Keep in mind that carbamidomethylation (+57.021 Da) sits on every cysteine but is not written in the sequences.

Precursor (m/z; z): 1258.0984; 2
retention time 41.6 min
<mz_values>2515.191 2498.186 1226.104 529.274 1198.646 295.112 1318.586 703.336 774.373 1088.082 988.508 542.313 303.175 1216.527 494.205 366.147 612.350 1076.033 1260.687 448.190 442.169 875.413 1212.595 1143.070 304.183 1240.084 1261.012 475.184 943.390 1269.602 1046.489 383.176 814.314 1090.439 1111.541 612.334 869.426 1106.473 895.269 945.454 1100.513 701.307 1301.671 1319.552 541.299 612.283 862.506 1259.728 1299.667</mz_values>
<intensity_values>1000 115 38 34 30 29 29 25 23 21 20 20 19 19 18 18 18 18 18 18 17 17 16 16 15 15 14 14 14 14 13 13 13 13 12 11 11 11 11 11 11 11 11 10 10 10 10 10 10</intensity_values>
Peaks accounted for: 303.175 y3, 529.274 y5, 703.336 y7, 774.373 y8, 875.413 y9, 988.508 y10, 1198.646 y12, 1299.667 y13, 295.112 b2, 366.147 b3, 494.205 b4, 1216.527 b10, 1226.104 precursor-CH4SO++, 2515.191 precursor
Putative peptide: M[+15.9949]FAQGFNEFQTPILTASSPEGAR
Conf.: 0.90
Runners-up: -
PTMs: oxidation on M1
Calculated monoisotopic mass: 2514.1849 Da
Mass error: -1.1 ppm
Share of listed intensity explained: 69%
Backbone bonds with an ion: 11 of 22
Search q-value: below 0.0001
Organism: Caulobacter vibrioides
Observed mass: 2514.182 Da
Stretches of unproven order: M1-F2, G5-Q10, P12-I13, P19-E20, G21-R23

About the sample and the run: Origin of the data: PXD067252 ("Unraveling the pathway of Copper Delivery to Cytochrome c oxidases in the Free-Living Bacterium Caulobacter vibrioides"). Sample species: Caulobacter vibrioides NA1000. Sample conditions: strain: NA1000; material: whole cells. Digestion of the proteins employed trypsin. Spectrometer: timsTOF Pro.